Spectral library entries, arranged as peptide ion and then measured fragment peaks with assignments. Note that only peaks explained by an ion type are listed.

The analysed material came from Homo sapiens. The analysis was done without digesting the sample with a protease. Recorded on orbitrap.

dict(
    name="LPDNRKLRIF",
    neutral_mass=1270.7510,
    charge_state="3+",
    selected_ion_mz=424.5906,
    peak_list=[(120.081,14,"immonium F"),(166.086,3,"y1"),(183.149,2,"a2"),(185.092,2,"int PD-CO"),(213.087,3,"int PD"),(416.779,1,"y6++"),(488.789,1,"b8-NH3++"),(497.300,1,"b8++"),(548.356,4,"y4"),(570.835,2,"y9-H2O++"),(676.451,7,"y5"),(929.568,14,"y7-NH3"),(946.594,83,"y7"),(1044.594,11,"y8-NH3"),(1061.621,44,"y8"),(1141.647,13,"y9-NH3"),(1158.673,100,"y9")]
)
Estimated probability: 0.99

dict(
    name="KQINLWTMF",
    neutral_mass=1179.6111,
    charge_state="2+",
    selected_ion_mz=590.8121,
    peak_list=[(120.081,100,"immonium F"),(159.092,41,"immonium W"),(166.086,53,"y1"),(240.134,7,"b2-NH3"),(297.126,14,"y2"),(341.218,7,"int INL"),(352.234,4,"b3-H2O"),(356.193,5,"int QIN"),(370.245,8,"b3"),(414.213,5,"int NLW"),(467.262,14,"b4-NH3"),(469.276,4,"int QINL"),(484.288,9,"b4"),(580.344,9,"b5-NH3"),(597.371,27,"b5"),(755.452,4,"a6"),(783.452,8,"b6"),(866.488,14,"b7-H2O"),(884.502,12,"b7")]
)
Estimated probability: 0.99

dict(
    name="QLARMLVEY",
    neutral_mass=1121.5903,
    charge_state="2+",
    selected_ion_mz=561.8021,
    peak_list=[(136.076,100,"immonium Y"),(182.081,51,"y1"),(242.150,7,"b2"),(293.114,31,"y2-H2O"),(452.261,16,"b4-NH3"),(469.288,7,"b4"),(582.317,13,"b5-H2O"),(583.303,14,"b5-NH3"),(600.329,9,"b5"),(685.418,13,"a6"),(695.402,22,"b6-H2O"),(696.383,25,"b6-NH3"),(713.410,17,"b6"),(784.486,37,"a7"),(795.457,10,"b7-NH3"),(812.482,14,"b7"),(913.530,14,"a8"),(924.497,7,"b8-NH3"),(941.525,9,"b8"),(994.540,6,"y8")]
)
Estimated probability: 0.99

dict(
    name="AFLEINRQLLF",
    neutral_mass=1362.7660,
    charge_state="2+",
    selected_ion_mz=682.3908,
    peak_list=[(120.081,100,"immonium F"),(166.086,12,"y1"),(191.118,16,"a2"),(219.113,8,"b2"),(332.197,4,"b3"),(790.458,6,"y6"),(844.471,4,"b7"),(903.548,7,"y7"),(944.538,3,"a8"),(972.531,6,"b8"),(1014.576,2,"y8-H2O"),(1032.588,8,"y8"),(1057.618,8,"a9"),(1085.622,4,"b9"),(1145.670,8,"y9")]
)
Estimated probability: 0.99

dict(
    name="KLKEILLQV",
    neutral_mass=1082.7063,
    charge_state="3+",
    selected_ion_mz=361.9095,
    peak_list=[(118.086,39,"y1"),(229.118,21,"y2-NH3"),(242.186,7,"b2"),(353.218,4,"int LKE-H2O"),(370.281,4,"b3"),(371.229,8,"int LKE"),(481.313,9,"b4-H2O"),(484.313,15,"int LKEI"),(499.323,8,"b4"),(584.413,29,"a5"),(594.397,10,"b5-H2O"),(595.378,5,"b5-NH3"),(612.408,43,"b5"),(697.498,100,"a6"),(707.482,5,"b6-H2O"),(708.467,6,"b6-NH3"),(725.492,68,"b6")]
)
Estimated probability: 0.99

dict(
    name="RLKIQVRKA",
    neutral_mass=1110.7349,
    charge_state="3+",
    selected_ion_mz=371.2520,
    peak_list=[(112.087,7,"immonium R-NH3"),(218.150,8,"y2"),(253.166,9,"b2-NH3"),(270.193,35,"b2"),(357.224,7,"y3-NH3"),(374.251,11,"y3"),(381.261,20,"b3-NH3"),(384.236,7,"int QVR"),(384.271,10,"int VRK"),(398.287,100,"b3"),(456.293,6,"y4-NH3"),(473.319,54,"y4"),(483.376,62,"a4"),(493.359,26,"b4-H2O"),(511.370,29,"b4"),(512.330,8,"int QVRK"),(584.351,69,"y5-NH3"),(601.378,91,"y5"),(714.464,21,"y6"),(738.496,5,"b6"),(1111.740,89,"precursor")]
)
Estimated probability: 0.99